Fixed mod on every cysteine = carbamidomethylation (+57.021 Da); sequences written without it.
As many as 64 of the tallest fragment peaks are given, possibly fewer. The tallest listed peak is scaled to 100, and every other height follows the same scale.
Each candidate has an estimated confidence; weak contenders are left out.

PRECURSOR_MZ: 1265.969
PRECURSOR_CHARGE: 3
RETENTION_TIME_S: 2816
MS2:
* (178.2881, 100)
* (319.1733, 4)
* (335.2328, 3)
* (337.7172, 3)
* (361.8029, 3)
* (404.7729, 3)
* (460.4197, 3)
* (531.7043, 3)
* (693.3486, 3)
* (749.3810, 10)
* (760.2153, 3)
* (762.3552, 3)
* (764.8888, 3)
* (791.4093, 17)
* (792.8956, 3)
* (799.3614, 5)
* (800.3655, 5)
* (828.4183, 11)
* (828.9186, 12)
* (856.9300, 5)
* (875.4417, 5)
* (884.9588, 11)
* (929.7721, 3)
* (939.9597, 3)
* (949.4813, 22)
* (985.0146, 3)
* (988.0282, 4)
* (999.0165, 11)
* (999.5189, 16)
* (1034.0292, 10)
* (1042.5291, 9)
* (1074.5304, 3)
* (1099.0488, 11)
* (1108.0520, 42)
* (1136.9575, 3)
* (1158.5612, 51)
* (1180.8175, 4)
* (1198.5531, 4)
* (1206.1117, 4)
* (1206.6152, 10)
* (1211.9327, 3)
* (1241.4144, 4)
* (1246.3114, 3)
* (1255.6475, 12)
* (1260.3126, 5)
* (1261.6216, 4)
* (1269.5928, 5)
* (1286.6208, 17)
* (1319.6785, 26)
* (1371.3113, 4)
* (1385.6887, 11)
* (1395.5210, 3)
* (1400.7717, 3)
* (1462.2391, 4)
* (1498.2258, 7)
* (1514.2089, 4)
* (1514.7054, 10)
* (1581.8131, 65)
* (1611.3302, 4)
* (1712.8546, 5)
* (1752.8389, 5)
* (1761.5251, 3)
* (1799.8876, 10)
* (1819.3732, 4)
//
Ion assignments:
319.1733,y3+
762.3552,y6+
875.4417,y7+
1158.5612,y10+
1286.6208,y11+
1385.6887,y12+
693.3486,y12++
1581.8131,y14+
791.4093,y14++
1712.8546,y15+
856.9300,y15++
1799.8876,y16+
792.8956,b14++
828.4183,b15++
884.9588,b16++
949.4813,b17++
999.0165,b18++
1042.5291,b19++
1108.0520,b20++
1206.1117,b22++
1255.6475,b23++
1319.6785,b24++
1269.5928,y11-NH3+
1099.0488,b20-H2O++
828.9186,b15++ iso1
999.5189,b18++ iso1
1206.6152,b22++ iso1
Peptide call: KVENIVREEMNNAGAIEVSMPVVQPADLWQESGR
P(correct): 90%
Close rivals: n/a
Elemental formula: C162H263N47O54S2
Calculated mass: 3794.8720 Da
Matched intensity: 62%
Backbone bonds with an ion: 13 of 33
Source protein: Proline--tRNA ligase (proS, Q8X8W2)
Species: Escherichia coli
Observed mass: 3794.885 Da
Order not shown by the fragments: K1-G14, P21-V22, P25-D27, W29-E31, S32-R34

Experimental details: Organism: Escherichia coli. The sample: fraction: peptide SEC fraction 6. Digestion of the proteins employed trypsin. Instrument: Orbitrap Fusion Lumos; fragmentation: HCD.